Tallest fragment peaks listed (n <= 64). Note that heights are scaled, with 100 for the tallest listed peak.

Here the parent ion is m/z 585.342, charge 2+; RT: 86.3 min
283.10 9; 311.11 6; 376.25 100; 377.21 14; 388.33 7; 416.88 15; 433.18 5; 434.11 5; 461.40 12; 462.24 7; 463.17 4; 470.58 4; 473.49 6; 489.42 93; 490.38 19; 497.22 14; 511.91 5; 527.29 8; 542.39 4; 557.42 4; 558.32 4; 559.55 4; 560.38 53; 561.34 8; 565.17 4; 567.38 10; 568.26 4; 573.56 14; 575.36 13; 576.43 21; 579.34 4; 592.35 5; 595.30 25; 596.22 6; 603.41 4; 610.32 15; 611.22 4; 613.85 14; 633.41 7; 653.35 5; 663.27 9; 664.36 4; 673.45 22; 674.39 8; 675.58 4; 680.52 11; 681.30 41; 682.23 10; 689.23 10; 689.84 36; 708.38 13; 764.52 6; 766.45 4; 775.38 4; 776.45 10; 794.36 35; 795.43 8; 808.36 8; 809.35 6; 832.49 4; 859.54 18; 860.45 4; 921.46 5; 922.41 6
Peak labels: 283.10 [a2], 311.11 [b2], 376.25 [y1], 377.21 [y1 iso1], 489.42 [y2], 490.38 [y2 iso1], 497.22 [b4], 542.39 [y3-H2O], 560.38 [y3], 561.34 [y3 iso1], 576.43 [precursor-H2O^2+], 592.35 [b5-H2O], 610.32 [b5], 611.22 [b5 iso1], 653.35 [a6], 663.27 [b6-H2O], 664.36 [b6-H2O iso1], 673.45 [y4], 674.39 [y4 iso1], 681.30 [b6], 682.23 [b6 iso1], 766.45 [a7], 776.45 [b7-H2O], 794.36 [b7], 795.43 [b7 iso1], 859.54 [y6], 860.45 [y6 iso1]
Putative peptide: FYGELALK(+229.16) (99%)
Modified residues: a TMT 6/10/11-plex tag on K8
Calculated mass: 1168.6695 Da
Cleavages seen: 5 of 7
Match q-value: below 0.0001
Protein: DNA-dependent protein kinase catalytic subunit (PRKDC, P78527)
Location: 156-163
Precursor neutral mass: 1168.669 Da

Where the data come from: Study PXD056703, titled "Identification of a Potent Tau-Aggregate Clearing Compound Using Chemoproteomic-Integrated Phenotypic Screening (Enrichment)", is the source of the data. This sample is of Homo sapiens origin. Conditions of this sample: strain: SH-SY5Y; material: cell lysate; extract: streptavidin enrichment of probe-labelled proteins. The proteins were cleaved with trypsin. Spectra from Orbitrap Fusion Lumos, fragmentation method CID. Expect fragment mass errors of up to 0.5 m/z.